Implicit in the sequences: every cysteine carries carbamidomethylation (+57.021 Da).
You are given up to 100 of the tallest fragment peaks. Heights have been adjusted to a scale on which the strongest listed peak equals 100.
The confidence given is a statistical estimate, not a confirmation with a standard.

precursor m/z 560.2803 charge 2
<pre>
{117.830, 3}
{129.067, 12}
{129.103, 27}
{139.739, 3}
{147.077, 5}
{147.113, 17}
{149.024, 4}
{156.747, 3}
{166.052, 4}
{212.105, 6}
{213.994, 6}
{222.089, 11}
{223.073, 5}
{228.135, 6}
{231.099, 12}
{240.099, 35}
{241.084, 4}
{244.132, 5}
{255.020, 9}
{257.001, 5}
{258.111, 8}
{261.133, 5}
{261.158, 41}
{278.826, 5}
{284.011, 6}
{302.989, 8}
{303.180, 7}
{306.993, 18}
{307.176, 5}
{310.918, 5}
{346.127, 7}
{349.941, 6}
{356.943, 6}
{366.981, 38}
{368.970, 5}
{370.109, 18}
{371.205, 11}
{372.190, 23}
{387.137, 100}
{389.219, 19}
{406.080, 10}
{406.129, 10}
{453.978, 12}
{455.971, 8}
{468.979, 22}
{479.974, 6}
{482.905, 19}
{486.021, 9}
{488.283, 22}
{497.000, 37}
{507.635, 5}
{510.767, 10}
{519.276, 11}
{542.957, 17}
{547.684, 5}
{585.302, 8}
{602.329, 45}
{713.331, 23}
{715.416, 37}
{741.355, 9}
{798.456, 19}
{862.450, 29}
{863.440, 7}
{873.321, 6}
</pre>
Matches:
1) EQM(ox)LNVQNK, 0.99
Modified residues: oxidation on M3; Formula: C45H78N14O17S; Calculated monoisotopic mass: 1118.5390 Da; Matched intensity: 53%
Matched peaks: 129.103 y1-H2O; 147.113 y1; 228.135 LN internal; 240.099 b2-H2O; 241.084 b2-NH3; 244.132 y2-NH3; 258.111 b2; 261.158 y2; 371.205 y3-H2O; 372.190 y3-NH3; 387.137 b3-H2O; 389.219 y3; 488.283 y4; 585.302 y5-NH3; 602.329 y5; 713.331 b6-H2O; 715.416 y6; 798.456 y7-CH4SO; 862.450 y7

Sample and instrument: Sample: Homo sapiens. The spectra were recorded with HCD fragmentation.